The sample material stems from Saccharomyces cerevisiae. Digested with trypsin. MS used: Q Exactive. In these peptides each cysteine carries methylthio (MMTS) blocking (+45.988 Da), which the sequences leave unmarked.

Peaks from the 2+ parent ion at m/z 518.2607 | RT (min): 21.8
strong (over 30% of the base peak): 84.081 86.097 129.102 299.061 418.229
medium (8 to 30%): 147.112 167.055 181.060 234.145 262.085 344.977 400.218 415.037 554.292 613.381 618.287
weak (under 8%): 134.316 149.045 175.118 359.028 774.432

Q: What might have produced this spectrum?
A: NM[Oxidation]LKDPSSK 99%

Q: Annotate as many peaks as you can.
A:
84.081	K-NH3 immonium
86.097	L/I immonium
129.102	y1-H2O
147.112	y1
234.145	y2
262.085	b2
400.218	y4-H2O
418.229	y4
554.292	b5-CH4SO
618.287	b5
774.432	y7

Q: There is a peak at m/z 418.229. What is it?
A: mz=418.229; ion=y4; description=the last 4 residues (PSSK), charge 1+

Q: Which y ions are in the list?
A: y1, y2, y4 and y7.